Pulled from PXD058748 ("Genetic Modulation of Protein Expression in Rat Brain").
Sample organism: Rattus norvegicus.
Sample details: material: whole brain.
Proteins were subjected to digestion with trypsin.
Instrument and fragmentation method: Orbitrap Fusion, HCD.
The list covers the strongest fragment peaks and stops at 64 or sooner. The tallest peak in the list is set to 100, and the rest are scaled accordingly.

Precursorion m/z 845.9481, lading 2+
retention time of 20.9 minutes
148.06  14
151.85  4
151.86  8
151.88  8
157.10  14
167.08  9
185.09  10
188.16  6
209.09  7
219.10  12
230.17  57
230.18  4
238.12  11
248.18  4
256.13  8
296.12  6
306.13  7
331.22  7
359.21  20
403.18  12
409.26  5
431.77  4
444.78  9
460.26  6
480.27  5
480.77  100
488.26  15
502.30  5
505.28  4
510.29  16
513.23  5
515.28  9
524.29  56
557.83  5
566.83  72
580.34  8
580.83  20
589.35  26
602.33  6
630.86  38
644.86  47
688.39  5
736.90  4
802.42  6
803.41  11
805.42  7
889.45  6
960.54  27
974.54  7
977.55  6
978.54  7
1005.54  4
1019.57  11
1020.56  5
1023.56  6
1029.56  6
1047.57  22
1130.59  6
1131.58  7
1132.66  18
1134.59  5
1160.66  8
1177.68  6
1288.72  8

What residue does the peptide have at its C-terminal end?
It is glutamate (E).

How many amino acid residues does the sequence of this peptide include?
The peptide has 11 residues.

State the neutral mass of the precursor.
Using (m/z − 1.00728) × 2, the mass is 1689.882 Da.

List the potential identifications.
(+229.16)-EEK(+229.16)DSLQPSAE (prob. 0.99)

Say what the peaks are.
y1 at 148.06, y2 at 219.10, intact tag at 230.17, internal-PSA-H2O at 238.12, internal-PSA at 256.13, y3 at 306.13, a1 at 331.22, b1 at 359.21, y4 at 403.18, a2 at 460.26, b2 at 488.26, y5-H2O at 513.23, b5-H2O^2 at 515.28, b5^2 at 524.29, b6^2 at 580.83, internal-EK(+229.16)D at 602.33, b7^2 at 644.86, b9^2 at 736.90, b4 at 960.54, a5 at 1019.57, b5-H2O at 1029.56, b5 at 1047.57, a6 at 1132.66, b6 at 1160.66, b7 at 1288.72

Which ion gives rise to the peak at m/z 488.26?
The ion b2 gives the peak at m/z 488.26; it corresponds to the first 2 residues (EE), charge 1+.